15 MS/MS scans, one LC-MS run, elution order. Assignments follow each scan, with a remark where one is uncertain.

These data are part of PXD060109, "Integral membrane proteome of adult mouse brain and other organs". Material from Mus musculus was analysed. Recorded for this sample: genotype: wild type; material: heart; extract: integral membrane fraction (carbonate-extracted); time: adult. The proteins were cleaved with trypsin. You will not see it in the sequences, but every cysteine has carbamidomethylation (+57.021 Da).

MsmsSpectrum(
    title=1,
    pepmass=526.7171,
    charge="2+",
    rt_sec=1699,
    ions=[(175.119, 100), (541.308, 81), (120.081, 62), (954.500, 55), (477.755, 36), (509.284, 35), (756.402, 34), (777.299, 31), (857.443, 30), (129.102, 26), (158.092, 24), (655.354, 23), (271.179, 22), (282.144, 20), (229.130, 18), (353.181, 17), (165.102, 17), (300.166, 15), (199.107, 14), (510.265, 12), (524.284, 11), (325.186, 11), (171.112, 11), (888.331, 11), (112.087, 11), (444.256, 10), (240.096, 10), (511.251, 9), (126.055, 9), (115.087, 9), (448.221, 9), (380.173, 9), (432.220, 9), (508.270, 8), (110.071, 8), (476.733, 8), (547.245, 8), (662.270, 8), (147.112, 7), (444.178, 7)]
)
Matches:
1. FQDDDQT(+27.99)R	strong, 90%
Precursor error: -1.0 ppm; Bonds covered: 5 of 7; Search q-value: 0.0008; Residues whose order the peaks leave open: F1-Q2, Q6-T7
Interpreted peaks: {"y1": 175.119, "F immonium": 120.081, "y6": 777.299, "y1-17": 158.092, "y7-17": 888.331, "R-17 immonium": 112.087, "y3": 432.220, "y4": 547.245, "y5": 662.270, "y7-18^2+": 444.178}

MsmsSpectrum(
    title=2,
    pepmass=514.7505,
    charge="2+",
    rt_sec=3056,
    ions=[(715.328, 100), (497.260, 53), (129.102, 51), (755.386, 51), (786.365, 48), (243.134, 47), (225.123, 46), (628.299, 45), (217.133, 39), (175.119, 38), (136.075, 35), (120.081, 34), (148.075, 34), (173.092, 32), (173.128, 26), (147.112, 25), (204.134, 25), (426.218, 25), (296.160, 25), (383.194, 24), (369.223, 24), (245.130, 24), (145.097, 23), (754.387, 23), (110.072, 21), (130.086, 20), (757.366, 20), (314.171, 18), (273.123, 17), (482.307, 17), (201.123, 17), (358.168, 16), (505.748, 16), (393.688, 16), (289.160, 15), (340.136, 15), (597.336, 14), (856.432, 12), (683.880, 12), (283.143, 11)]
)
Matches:
1. (+27.99)-ITASMAHNR	moderate, 80%
2. IT(+27.99)ASMAHNR	very weak, 10%
Interpreted peaks (top candidate): {"y6": 715.328, "y4": 497.260, "y7": 786.365, "b2": 243.134, "b2-18": 225.123, "y5": 628.299, "y1": 175.119, "internal TA": 173.092, "y3": 426.218, "b3-18": 296.160, "b4-18": 383.194, "internal TA-28": 145.097, "H immonium": 110.072, "b3": 314.171, "y6^2+": 358.168, "parent-18^2+": 505.748, "y7^2+": 393.688, "y2": 289.160}

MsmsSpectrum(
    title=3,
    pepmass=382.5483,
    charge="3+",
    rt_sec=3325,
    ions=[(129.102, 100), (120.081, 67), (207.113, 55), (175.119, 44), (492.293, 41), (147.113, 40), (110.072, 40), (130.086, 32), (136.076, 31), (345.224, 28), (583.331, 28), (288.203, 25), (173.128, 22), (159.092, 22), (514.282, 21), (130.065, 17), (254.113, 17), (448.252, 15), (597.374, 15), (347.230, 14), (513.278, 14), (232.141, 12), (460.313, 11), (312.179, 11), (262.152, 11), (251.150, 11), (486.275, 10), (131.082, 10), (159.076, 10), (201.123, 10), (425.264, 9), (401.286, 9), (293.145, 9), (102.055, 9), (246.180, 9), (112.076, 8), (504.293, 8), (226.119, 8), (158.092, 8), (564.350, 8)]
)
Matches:
1. TGS(+27.99)FKHLTVK	moderate, 70%
2. TGSFK(+27.99)HLTVK	very weak, 10%
3. (+27.99)-TGSFKHLTVK	very weak, 5%
Interpreted peaks (top candidate): {"y1-18": 129.102, "F immonium": 120.081, "y1": 147.113, "H immonium": 110.072, "y1-17": 130.086, "y9-17^2+": 514.282, "y5": 597.374, "y3": 347.230, "y4": 460.313, "a2": 131.082, "b2": 159.076, "y2": 246.180}

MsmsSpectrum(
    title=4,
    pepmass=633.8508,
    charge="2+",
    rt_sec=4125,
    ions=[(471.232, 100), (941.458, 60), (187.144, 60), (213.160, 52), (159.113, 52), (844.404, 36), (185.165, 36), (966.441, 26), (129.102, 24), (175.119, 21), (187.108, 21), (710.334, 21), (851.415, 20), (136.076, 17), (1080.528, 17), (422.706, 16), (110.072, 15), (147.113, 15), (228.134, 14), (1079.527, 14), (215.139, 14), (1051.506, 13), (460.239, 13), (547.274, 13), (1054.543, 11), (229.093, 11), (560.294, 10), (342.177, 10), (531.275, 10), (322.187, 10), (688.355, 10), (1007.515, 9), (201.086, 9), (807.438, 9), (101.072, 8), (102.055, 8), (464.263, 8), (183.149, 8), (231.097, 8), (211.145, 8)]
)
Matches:
1. LVLPPTDAPSEK	very strong, 99%
Precursor error: +0.3 ppm; Bonds covered: 6 of 11; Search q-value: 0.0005; Peptide ends: one end was not made by the enzyme; Residues whose order the peaks leave open: L1-V2, P5-D7, P9-E11
Interpreted peaks: {"y9^2+": 471.232, "y9": 941.458, "b2": 213.160, "y8": 844.404, "a2": 185.165, "y1-18": 129.102, "y8^2+": 422.706, "y1": 147.113, "y4": 460.239, "y10": 1054.543, "y5": 531.275, "E immonium": 102.055, "internal LP-28": 183.149, "internal LP": 211.145}

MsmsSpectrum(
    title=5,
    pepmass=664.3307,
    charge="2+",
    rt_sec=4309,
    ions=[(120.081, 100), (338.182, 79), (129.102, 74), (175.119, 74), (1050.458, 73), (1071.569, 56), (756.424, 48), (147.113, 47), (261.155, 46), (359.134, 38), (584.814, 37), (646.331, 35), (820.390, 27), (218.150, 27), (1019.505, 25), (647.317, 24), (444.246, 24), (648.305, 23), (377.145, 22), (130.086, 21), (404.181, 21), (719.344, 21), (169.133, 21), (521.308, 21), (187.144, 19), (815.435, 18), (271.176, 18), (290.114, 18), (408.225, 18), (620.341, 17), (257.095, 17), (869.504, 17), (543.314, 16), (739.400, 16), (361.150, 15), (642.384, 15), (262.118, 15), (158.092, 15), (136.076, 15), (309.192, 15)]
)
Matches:
1. (+27.99)-MPPGEIKVDDAK	very weak, 35%
Interpreted peaks: {"y1-18": 129.102, "y10": 1071.569, "y1": 147.113, "y11^2+": 584.814, "y2": 218.150, "y1-17": 130.086, "b2": 257.095}

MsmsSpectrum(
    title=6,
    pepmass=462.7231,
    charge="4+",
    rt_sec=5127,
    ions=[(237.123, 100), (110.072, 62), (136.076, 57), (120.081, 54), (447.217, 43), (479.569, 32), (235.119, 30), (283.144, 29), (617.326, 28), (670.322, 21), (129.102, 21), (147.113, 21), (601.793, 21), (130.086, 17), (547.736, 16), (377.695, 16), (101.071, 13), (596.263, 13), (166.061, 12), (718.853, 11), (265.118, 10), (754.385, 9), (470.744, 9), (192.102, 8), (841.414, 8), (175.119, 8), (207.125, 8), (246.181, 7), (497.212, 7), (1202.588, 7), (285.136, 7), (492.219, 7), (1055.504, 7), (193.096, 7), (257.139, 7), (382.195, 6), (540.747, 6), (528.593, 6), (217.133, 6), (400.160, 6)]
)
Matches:
1. TYFPHFDVSHGS(+27.99)AQVK	strong, 85%
Precursor error: -0.3 ppm; Bonds covered: 12 of 15; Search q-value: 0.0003; Residues whose order the peaks leave open: T1-Y2, G11-A13
Interpreted peaks: {"a2": 237.123, "H immonium": 110.072, "Y immonium": 136.076, "F immonium": 120.081, "y12^3+": 447.217, "y13^3+": 479.569, "internal PH": 235.119, "y6": 617.326, "y12^2+": 670.322, "y1-18": 129.102, "y1": 147.113, "y11^2+": 601.793, "y1-17": 130.086, "y7^2+": 377.695, "Q immonium": 101.071, "y13^2+": 718.853, "b2": 265.118, "y7": 754.385, "y9^2+": 470.744, "y8": 841.414, "internal PH-28": 207.125, "y2": 246.181, "internal PHFD": 497.212, "y11": 1202.588, "internal HF": 285.136, "b13^3+": 492.219, "y10": 1055.504, "internal HF-28": 257.139, "y14^3+": 528.593, "internal HFD": 400.160}

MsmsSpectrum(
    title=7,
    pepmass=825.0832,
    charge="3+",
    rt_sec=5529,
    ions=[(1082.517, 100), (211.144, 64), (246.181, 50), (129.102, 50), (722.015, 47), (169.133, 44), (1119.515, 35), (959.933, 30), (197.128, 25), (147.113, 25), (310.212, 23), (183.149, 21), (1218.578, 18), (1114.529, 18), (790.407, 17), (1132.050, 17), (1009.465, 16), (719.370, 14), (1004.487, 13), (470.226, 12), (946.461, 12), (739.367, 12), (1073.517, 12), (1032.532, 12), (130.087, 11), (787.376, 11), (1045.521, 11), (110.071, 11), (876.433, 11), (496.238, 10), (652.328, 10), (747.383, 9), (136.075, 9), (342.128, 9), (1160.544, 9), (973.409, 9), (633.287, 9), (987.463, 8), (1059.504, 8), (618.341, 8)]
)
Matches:
1. IPVPEDKYT(+27.99)ALVDQEEKEDVK	moderate, 75%
Interpreted peaks: {"y18^2+": 1082.517, "b2": 211.144, "y2": 246.181, "y1-18": 129.102, "y18^3+": 722.015, "internal PV-28": 169.133, "y9": 1119.515, "internal PV": 197.128, "y1": 147.113, "b3": 310.212, "a2": 183.149, "y10": 1218.578, "b19^2+": 1114.529, "b14-18^2+": 790.407, "y19^2+": 1132.050, "y8": 1004.487, "internal PEDK": 470.226, "y18-18^2+": 1073.517, "y1-17": 130.087, "y7": 876.433, "y6": 747.383, "Y immonium": 136.075, "internal PED": 342.128, "internal PEDKY": 633.287, "y8-17": 987.463, "y5": 618.341}

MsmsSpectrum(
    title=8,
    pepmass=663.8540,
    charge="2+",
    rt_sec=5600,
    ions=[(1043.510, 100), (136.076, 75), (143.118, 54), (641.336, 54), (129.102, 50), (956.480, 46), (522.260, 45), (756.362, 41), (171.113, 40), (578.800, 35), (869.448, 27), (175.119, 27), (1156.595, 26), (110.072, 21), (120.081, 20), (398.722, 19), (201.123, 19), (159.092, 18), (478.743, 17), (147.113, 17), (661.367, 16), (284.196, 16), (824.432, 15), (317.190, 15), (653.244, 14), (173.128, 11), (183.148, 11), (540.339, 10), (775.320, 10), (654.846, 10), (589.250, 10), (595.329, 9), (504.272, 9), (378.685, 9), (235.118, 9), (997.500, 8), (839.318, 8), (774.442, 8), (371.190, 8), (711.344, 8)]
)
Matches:
1. GLLSSLDHTS(+27.99)IR	weak, 55%
2. GLLSSLDHT(+27.99)SIR	very weak, 30%
Interpreted peaks (top candidate): {"y9": 1043.510, "a2": 143.118, "y5": 641.336, "y8": 956.480, "y9^2+": 522.260, "y6": 756.362, "b2": 171.113, "y10^2+": 578.800, "y7": 869.448, "y1": 175.119, "y10": 1156.595, "H immonium": 110.072, "internal LS": 201.123, "y8^2+": 478.743, "b3": 284.196, "internal LS-28": 173.128, "parent-18^2+": 654.846, "y4": 504.272, "y6^2+": 378.685}

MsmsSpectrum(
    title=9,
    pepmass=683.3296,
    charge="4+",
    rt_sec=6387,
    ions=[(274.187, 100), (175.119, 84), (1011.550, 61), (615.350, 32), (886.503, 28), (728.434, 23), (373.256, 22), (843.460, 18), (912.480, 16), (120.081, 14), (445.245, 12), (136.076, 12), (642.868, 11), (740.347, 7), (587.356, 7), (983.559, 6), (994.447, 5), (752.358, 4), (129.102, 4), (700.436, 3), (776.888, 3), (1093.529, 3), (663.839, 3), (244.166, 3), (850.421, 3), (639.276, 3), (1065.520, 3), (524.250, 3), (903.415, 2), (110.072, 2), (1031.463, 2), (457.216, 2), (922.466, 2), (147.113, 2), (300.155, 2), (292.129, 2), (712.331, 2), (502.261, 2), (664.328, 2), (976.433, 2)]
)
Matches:
1. ARGDGPWYQFPT(+27.99)PEKEFIDHSPK	very weak, 35%
Interpreted peaks: {"F immonium": 120.081, "Y immonium": 136.076, "b7": 740.347, "y1-18": 129.102, "y13^2+": 776.888, "y11^2+": 663.839, "y2": 244.166, "y14^2+": 850.421, "b18-18^2+": 1065.520, "b8": 903.415, "H immonium": 110.072, "b9": 1031.463, "b5": 457.216, "y1": 147.113, "y16^3+": 664.328}

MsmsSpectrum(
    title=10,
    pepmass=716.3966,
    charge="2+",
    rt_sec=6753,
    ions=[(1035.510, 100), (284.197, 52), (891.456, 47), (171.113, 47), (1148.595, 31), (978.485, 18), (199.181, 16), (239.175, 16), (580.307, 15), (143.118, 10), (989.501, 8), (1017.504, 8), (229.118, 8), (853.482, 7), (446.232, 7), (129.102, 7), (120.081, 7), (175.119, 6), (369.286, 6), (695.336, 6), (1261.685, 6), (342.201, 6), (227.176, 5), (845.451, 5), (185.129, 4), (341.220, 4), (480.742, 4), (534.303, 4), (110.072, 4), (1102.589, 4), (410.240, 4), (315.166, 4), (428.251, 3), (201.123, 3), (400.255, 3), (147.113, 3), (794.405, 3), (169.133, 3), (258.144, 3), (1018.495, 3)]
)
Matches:
1. VALIGSPVDLT(+27.99)YR	strong, 85%
Precursor error: +1.2 ppm; Bonds covered: 9 of 12; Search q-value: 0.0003; Residues whose order the peaks leave open: V1-A2, L10-Y12
Interpreted peaks: {"y9": 1035.510, "b3": 284.197, "y7": 891.456, "b2": 171.113, "y10": 1148.595, "y8": 978.485, "internal LI-28": 199.181, "y4": 580.307, "a2": 143.118, "y9-18": 1017.504, "internal DL": 229.118, "y7^2+": 446.232, "y1": 175.119, "y5": 695.336, "y11": 1261.685, "internal LI": 227.176, "internal AL": 185.129, "y8-18^2+": 480.742, "internal DL-28": 201.123, "y6": 794.405, "internal IGS": 258.144}

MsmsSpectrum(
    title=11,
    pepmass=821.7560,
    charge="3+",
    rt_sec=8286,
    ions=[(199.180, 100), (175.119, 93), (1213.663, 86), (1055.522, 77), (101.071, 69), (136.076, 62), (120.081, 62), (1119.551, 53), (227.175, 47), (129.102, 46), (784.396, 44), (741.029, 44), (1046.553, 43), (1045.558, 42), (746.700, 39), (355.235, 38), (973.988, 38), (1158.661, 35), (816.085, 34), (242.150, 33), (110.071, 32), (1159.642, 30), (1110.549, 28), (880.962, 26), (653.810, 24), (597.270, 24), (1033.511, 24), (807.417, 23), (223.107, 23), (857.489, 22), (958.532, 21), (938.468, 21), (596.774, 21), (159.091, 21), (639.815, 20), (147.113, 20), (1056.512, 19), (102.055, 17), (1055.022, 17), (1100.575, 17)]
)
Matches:
1. LLQYADALEHLLSTGQGVVLER with a calcium ion in place of two protons (+37.947 Da) (unlocalised)	weak, 40%
Interpreted peaks: {"a2": 199.180, "y1": 175.119, "Q immonium": 101.071, "Y immonium": 136.076, "b2": 227.175, "y10 13C": 1046.553, "y10": 1045.558, "b3": 355.235, "y11": 1158.661, "parent-17^3+": 816.085, "H immonium": 110.071, "y20-17^2+": 1110.549, "y8": 857.489, "y9": 958.532, "b10^2+": 596.774, "E immonium": 102.055, "y19^2+": 1055.022}

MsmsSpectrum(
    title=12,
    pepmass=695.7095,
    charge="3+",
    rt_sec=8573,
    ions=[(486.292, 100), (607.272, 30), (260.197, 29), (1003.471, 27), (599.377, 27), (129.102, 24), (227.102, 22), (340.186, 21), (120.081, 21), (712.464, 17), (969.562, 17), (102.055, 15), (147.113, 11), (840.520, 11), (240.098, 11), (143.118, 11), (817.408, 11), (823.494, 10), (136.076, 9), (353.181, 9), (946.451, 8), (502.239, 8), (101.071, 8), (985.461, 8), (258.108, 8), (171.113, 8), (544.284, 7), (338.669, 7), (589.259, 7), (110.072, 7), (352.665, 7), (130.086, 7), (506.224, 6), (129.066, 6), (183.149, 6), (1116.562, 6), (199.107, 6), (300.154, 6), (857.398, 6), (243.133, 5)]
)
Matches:
1. (+27.99)-SFKDTPLEGLEQLLPELK	moderate, 70%
2. S(+27.99)FKDTPLEGLEQLLPELK	very weak, 20%
Interpreted peaks (top candidate): {"y4": 486.292, "b5": 607.272, "y2": 260.197, "b9": 1003.471, "y5": 599.377, "y1-18": 129.102, "internal PE": 227.102, "internal PLE": 340.186, "F immonium": 120.081, "y6": 712.464, "y8": 969.562, "E immonium": 102.055, "y1": 147.113, "y7": 840.520, "internal EQ-18": 240.098, "internal GL-28": 143.118, "b7": 817.408, "y7-17": 823.494, "b8": 946.451, "b9^2+": 502.239, "Q immonium": 101.071, "b9-18": 985.461, "internal EQ": 258.108, "internal GL": 171.113, "b5-18": 589.259, "b6^2+": 352.665, "y1-17": 130.086, "b4": 506.224, "b10": 1116.562, "internal TP": 199.107, "internal LEG": 300.154, "internal LE": 243.133}

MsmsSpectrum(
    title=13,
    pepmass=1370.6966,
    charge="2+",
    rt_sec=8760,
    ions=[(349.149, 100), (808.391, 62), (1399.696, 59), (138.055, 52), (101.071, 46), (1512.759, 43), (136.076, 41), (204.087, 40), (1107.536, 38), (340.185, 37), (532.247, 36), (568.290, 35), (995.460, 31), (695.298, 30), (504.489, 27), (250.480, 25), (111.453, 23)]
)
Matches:
1. YGQVTPLEIDILYQLADLYNAS(+27.99)GR	very weak, 35%
Interpreted peaks: {"b3": 349.149, "y7": 808.391, "Q immonium": 101.071, "Y immonium": 136.076, "y10": 1107.536, "internal PLE": 340.185, "y5": 532.247}

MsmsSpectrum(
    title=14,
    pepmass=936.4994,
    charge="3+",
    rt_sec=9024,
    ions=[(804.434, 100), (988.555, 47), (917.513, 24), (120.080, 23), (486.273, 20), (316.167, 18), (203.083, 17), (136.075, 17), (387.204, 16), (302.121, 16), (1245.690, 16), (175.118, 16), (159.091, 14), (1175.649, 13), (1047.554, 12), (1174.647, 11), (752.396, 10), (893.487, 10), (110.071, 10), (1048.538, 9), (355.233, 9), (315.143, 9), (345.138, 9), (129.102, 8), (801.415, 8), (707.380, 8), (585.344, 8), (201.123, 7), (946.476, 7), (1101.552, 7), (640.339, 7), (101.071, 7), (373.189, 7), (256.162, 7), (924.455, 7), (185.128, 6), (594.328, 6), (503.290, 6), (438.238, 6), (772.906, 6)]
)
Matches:
1. MALAVVDTFVWQ(+0.98)SLASVAIPGFTINR	moderate, 75%
2. MALAVVDTFVWQSLASVAIPGFTINR isolated at M+1	very weak, 15%
Interpreted peaks (top candidate): {"y7": 804.434, "y9": 988.555, "y8": 917.513, "F immonium": 120.080, "b5": 486.273, "b3": 316.167, "b2": 203.083, "b4": 387.204, "y12": 1245.690, "y1": 175.118, "W immonium": 159.091, "y11 13C": 1175.649, "b10": 1047.554, "y11": 1174.647, "internal ALAV": 355.233, "b8": 801.415, "y6": 707.380, "b6": 585.344, "internal SL": 201.123, "internal ALA": 256.162, "internal AL": 185.128, "y4": 503.290}

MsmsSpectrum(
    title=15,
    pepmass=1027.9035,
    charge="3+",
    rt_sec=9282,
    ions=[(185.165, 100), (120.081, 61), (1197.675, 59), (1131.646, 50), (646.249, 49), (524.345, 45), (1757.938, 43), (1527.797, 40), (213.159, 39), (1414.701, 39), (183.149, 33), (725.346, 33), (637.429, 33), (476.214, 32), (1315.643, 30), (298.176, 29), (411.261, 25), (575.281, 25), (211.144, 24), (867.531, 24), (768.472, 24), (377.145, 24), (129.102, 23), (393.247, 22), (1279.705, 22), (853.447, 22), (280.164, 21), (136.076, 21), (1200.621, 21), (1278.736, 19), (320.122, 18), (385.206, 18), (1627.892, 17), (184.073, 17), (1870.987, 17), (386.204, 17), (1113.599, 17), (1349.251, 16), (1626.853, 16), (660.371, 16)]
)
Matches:
1. VIGDFGVPISILIMVLVDSFIKGTYT(+27.99)QK	very weak, 25%
2. VIGDFGVPISILIMVLVDSFIKGT(+27.99)YTQK	very weak, 15%
Interpreted peaks (top candidate): {"a2": 185.165, "F immonium": 120.081, "y21^2+": 1197.675, "internal PISIL": 524.345, "y15": 1757.938, "y13": 1527.797, "b2": 213.159, "y12": 1414.701, "internal PI-28": 183.149, "y6": 725.346, "internal PISILI": 637.429, "y11": 1315.643, "internal PIS": 298.176, "internal PISI": 411.261, "internal PI": 211.144, "internal GDFG": 377.145, "y1-18": 129.102, "y7": 853.447, "internal PIS-18": 280.164, "Y immonium": 136.076, "y10": 1200.621, "internal GDF": 320.122, "b4": 385.206, "y16": 1870.987, "y3-18": 386.204, "y9": 1113.599, "y24^2+": 1349.251, "y14": 1626.853}